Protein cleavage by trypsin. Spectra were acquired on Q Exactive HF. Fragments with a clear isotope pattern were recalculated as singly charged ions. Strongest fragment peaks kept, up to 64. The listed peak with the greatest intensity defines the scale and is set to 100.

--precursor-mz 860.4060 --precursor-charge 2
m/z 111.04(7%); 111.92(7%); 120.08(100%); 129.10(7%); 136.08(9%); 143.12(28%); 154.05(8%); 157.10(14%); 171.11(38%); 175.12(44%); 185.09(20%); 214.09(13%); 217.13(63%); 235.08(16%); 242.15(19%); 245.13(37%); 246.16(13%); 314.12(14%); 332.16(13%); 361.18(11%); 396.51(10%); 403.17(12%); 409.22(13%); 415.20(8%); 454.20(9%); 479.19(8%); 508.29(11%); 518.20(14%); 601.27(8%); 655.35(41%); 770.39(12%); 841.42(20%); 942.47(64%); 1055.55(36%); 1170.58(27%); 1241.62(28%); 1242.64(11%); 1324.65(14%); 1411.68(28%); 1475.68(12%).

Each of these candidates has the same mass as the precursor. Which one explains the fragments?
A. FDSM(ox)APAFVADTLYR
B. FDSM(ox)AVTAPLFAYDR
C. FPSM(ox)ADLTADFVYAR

FPSM(ox)ADLTADFVYAR, option C. The b and y ion matches total 2 for A, 1 for B and 15 for C.

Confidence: 99%
Peak labels: 120.08: immonium F, 136.08: immonium Y, 157.10: internal PS-CO, 175.12: y1+, 185.09: internal PS, 217.13: a2+, 235.08: internal SM(ox), 245.13: b2+, 246.16: y2+, 332.16: b3+, 403.17: internal PSM(ox)A, 409.22: y3+, 415.20: b4-CH4SO+, 479.19: b4+, 508.29: y4+, 655.35: y5+, 770.39: y6+, 841.42: y7+, 942.47: y8+, 1055.55: y9+, 1170.58: y10+, 1241.62: y11+, 1324.65: y12-CH4SO+, 1411.68: y13-CH4SO+, 1475.68: y13+